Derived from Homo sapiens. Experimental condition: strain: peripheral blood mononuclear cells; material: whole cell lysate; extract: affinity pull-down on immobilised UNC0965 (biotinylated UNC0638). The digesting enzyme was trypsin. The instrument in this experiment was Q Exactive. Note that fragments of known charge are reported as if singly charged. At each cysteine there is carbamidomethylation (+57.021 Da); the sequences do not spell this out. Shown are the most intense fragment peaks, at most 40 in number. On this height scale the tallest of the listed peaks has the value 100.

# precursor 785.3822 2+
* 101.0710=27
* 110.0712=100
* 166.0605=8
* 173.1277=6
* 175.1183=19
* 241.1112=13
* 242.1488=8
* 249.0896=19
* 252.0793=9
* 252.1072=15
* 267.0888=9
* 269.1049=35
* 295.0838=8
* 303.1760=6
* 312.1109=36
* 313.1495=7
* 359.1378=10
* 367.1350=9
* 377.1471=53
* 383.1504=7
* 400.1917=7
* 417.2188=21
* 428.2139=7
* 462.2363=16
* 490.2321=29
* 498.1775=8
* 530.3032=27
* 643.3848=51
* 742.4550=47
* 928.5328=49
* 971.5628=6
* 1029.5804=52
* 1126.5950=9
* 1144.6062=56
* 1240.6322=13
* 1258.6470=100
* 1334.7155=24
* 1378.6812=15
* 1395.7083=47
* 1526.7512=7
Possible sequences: {"[Carbamyl]-MHNDTWVLLNQR": "85%", "something else": "15%"}
Modifications: carbamylation on the N-terminus; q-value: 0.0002; Protein match: DNA dC->dU-editing enzyme APOBEC-3G (APOBEC3G, Q9HC16); Precursor neutral mass: 1568.750 Da
Peak identities:
mz,ion
1258.6470,y10
110.0712,imm(H)
1144.6062,y9
1029.5804,y8
643.3848,y5
928.5328,y7
1395.7083,y11
742.4550,y6
312.1109,b2
530.3032,y4
101.0710,imm(Q)
417.2188,y3
175.1183,y1
252.1072,internal HN
1378.6812,y11-NH3
1240.6322,y10-H2O
367.1350,internal HND
1126.5950,y9-H2O
400.1917,y3-NH3
303.1760,y2